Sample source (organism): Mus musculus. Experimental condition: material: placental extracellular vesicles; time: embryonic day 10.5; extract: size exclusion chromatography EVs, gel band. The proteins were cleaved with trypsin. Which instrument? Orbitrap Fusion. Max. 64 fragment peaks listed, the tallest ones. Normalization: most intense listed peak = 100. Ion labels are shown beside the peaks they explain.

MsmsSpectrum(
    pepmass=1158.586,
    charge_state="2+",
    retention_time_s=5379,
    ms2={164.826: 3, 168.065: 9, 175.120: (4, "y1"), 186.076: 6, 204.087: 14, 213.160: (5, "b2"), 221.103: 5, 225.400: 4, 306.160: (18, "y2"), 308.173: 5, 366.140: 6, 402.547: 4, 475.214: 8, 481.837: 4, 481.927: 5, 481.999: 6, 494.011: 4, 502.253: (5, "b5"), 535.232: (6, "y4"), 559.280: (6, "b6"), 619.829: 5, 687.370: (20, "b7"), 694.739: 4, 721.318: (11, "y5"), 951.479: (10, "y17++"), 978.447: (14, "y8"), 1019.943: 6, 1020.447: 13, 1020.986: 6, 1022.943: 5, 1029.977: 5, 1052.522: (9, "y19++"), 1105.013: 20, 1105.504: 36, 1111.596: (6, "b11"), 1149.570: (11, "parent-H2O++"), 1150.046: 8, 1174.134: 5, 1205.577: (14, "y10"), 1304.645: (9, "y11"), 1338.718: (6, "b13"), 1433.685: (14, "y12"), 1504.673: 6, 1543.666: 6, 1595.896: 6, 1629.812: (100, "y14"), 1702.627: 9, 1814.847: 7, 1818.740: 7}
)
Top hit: VLSDSGKPVEVQVSAVWNDMR
Posterior probability: 0.99
Calculated mass: 2315.1580 Da; Protein's organism: Mus musculus